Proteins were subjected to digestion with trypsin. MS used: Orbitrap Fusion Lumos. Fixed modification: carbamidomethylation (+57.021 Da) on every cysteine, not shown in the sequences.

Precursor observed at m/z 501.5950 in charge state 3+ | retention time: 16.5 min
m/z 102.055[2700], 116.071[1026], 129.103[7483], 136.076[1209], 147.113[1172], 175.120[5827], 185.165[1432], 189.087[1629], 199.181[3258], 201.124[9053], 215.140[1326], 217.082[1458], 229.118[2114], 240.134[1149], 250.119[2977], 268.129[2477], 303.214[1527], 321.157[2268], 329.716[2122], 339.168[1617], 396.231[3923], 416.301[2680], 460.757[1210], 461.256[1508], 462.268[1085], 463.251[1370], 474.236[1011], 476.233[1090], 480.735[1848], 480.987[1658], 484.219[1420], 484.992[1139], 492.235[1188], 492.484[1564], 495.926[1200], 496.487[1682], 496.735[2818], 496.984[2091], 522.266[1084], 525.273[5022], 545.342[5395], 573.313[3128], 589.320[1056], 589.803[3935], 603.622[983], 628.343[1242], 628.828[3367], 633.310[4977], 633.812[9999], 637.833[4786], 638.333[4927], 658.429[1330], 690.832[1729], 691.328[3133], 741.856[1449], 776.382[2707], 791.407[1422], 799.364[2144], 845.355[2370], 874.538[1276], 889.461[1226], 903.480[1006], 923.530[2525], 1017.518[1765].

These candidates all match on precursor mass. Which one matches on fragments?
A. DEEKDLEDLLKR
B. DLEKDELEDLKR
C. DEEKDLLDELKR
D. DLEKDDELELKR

D; DLEKDDELELKR. The b and y ion matches total 3 for A, 7 for B, 4 for C and 11 for D.

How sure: 0.99
Assignments: 175.120 = y1, 303.214 = y2, 416.301 = y3, 545.342 = y4, 658.429 = y5, 329.716 = y5^2, 1017.518 = y8, 573.313 = y9^2, 637.833 = y10^2, 463.251 = y11^3, 229.118 = b2, 845.355 = b7, 628.828 = y10-H2O^2, 201.124 = a2, 495.926 = precursor-NH3^3, 102.055 = Imm-E, 638.333 = y10^2 13C